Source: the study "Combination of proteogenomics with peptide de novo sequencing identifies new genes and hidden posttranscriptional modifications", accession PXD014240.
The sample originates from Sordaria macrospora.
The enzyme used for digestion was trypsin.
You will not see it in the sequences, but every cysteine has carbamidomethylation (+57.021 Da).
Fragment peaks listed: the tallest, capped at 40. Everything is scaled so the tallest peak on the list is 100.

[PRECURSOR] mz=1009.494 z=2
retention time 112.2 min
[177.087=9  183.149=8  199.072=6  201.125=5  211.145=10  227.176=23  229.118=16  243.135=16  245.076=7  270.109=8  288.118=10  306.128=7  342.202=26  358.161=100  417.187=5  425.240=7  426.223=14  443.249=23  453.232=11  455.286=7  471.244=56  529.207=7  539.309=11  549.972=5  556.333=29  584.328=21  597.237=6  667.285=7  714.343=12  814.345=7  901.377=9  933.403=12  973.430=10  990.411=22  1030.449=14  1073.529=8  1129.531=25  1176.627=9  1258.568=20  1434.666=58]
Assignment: LEDLLPLSFGPDQMGVESA (0.90)
Chemical formula: C89H140N20O31S
Bonds covered: 8 of 18
Protein's organism: Sordaria macrospora
Stretches of unproven order: L1-E2, P6-F9, P11-V16, S18-A19
Annotated peaks: 177.087 is y2; 306.128 is y3; 933.403 is y9; 990.411 is y10; 1434.666 is y14; 243.135 is b2; 358.161 is b3; 471.244 is b4; 584.328 is b5; 288.118 is y3-H2O; 453.232 is b4-H2O; 443.249 is a4; 556.333 is a5; 183.149 is int(LP-CO); 201.125 is int(LS); 211.145 is int(LP); 227.176 is int(LL); 229.118 is int(DL); 245.076 is int(ED); 270.109 is int(GPD); 342.202 is int(DLL); 529.207 is int(PDQMG)